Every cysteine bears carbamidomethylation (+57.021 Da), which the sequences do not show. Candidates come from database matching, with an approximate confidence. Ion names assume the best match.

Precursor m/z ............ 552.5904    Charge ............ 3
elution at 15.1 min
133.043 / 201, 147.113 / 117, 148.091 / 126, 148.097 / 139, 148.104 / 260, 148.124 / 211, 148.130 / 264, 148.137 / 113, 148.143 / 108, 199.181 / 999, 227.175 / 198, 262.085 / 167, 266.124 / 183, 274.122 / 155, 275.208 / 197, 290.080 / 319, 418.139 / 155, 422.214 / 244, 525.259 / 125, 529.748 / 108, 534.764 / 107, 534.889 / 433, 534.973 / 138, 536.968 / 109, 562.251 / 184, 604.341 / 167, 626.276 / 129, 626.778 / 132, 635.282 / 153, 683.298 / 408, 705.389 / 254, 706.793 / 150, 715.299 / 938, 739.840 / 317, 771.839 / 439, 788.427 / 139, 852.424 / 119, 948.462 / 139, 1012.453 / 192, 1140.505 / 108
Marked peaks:
y1	147.113
y2	275.208
y5	604.341
y6	705.389
y7	852.424
y8	1012.453
y9	1140.505
y10++	635.282
y11++	715.299
y12++	771.839
b2	227.175
y7-CH4SO	788.427
y8-CH4SO	948.462
y9-NH3++	562.251
y10-H2O++	626.276
y11-CH4SO++	683.298
y12-CH4SO++	739.840
a2	199.181
internal-CE-CO	262.085
internal-LC	274.122
internal-CE	290.080
internal-CEQ	418.139
immonium C(cam)	133.043
y10-H2O++ M+1	626.778
Candidate: ILCEQCM[+15.9949]TSNQKK
P(correct): 99%
Chemical formula: C65H114N20O24S3
Share of listed intensity explained: 69%
Cleavages seen: 10 of 12
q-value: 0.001
From protein: Transcriptional repressor p66-beta (GATAD2B, Q8WXI9)

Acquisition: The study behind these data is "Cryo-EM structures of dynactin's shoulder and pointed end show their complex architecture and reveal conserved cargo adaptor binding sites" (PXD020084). Source species: Homo sapiens. Conditions of this sample: run type: fraction series; material: purified dynactin complex from brain; treatment: BS3 crosslinking; dose: 1.5 mM BS3; time: 2 hours crosslinking at 4 °C; extract: strong cation exchange crosslink enrichment; fraction: SCX fractions 16-17. The protease here was trypsin. MS instrument: Orbitrap Fusion Lumos.